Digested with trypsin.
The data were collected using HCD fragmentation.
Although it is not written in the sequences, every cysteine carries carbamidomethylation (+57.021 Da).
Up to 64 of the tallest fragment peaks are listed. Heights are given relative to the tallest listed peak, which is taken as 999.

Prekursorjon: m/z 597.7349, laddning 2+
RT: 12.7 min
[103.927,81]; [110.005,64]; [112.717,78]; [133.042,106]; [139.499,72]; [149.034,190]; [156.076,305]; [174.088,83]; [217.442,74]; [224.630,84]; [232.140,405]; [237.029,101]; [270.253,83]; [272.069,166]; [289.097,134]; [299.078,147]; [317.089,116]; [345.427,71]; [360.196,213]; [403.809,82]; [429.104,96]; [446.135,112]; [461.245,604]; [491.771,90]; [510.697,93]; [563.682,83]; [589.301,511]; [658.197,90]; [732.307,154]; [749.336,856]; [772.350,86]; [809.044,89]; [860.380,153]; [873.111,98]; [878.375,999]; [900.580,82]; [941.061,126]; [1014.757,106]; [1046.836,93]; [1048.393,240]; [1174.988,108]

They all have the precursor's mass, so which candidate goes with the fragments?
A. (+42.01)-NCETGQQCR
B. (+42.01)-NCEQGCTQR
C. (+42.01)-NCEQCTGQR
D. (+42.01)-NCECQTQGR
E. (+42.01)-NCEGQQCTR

(+42.01)-NCECQTQGR, listed as D. Looking at matched b and y ions, we get 4 for A, 4 for B, 6 for C, 8 for D and 4 for E.

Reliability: almost certain
Fragment ions: 232.140: y2 | 360.196: y3 | 461.245: y4 | 589.301: y5 | 749.336: y6 | 878.375: y7 | 317.089: b2 | 446.135: b3 | 732.307: y6-NH3 | 860.380: y7-H2O | 510.697: y8-H2O(2+) | 299.078: b2-H2O | 429.104: b3-NH3 | 289.097: a2 | 133.042: Imm-C(cam)